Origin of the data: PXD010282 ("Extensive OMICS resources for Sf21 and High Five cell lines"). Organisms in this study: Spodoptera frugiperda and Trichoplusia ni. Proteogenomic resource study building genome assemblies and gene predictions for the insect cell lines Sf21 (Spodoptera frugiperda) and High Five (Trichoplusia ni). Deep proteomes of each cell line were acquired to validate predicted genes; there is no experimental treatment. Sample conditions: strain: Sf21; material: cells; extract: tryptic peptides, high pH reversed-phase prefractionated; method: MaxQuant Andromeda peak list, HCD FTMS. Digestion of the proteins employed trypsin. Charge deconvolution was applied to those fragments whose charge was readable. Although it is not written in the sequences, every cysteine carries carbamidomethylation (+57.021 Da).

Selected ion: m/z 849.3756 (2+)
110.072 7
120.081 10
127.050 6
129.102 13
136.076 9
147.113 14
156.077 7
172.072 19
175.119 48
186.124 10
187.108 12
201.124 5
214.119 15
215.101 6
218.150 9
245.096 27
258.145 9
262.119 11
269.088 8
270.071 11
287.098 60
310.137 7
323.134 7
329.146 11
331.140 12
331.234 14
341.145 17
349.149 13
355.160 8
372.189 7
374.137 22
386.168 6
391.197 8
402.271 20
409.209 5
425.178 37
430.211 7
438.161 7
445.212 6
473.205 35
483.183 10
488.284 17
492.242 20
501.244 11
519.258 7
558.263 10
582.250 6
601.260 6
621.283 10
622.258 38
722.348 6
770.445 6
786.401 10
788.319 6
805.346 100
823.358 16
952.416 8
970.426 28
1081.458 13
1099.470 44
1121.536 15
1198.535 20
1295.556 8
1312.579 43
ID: GNDVNVEFW[+15.9949]ETSER 0.90
PTMs: oxidation on W9 | Formula: C72H104N20O28 | Theoretical neutral mass: 1696.7329 Da | Error: +2.2 ppm | Explained intensity: 54% | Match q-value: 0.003 | Protein: Aminomethyltransferase (LOC118278202, A0A9R0F0L7) | Organism: Spodoptera frugiperda | Residues whose order the peaks leave open: G1-N2, S12-E13
Fragment annotation:
110.072 7 n/a
120.081 10 immonium F
127.050 6 n/a
129.102 13 n/a
136.076 9 n/a
147.113 14 n/a
156.077 7 n/a
172.072 19 b2+
175.119 48 y1+
186.124 10 internal-VN-CO
187.108 12 internal-DV-CO
201.124 5 n/a
214.119 15 internal-VN
215.101 6 internal-DV
218.150 9 n/a
245.096 27 n/a
258.145 9 n/a
262.119 11 n/a
269.088 8 b3-H2O+
270.071 11 b3-NH3+
287.098 60 b3+
310.137 7 n/a
323.134 7 n/a
329.146 11 internal-NDV
331.140 12 n/a
331.234 14 n/a
341.145 17 n/a
349.149 13 n/a
355.160 8 n/a
372.189 7 n/a
374.137 22 n/a
386.168 6 b4+
391.197 8 y3+
402.271 20 n/a
409.209 5 n/a
425.178 37 n/a
430.211 7 n/a
438.161 7 n/a
445.212 6 n/a
473.205 35 n/a
483.183 10 b5-NH3+
488.284 17 n/a
492.242 20 y4+
501.244 11 n/a
519.258 7 n/a
558.263 10 n/a
582.250 6 b6-NH3+
601.260 6 n/a
621.283 10 y5+
622.258 38 n/a
722.348 6 n/a
770.445 6 n/a
786.401 10 n/a
788.319 6 n/a
805.346 100 y6-H2O+
823.358 16 y6+
952.416 8 y7-H2O+
970.426 28 y7+
1081.458 13 y8-H2O+
1099.470 44 y8+
1121.536 15 n/a
1198.535 20 y9+
1295.556 8 y10-NH3+
1312.579 43 y10+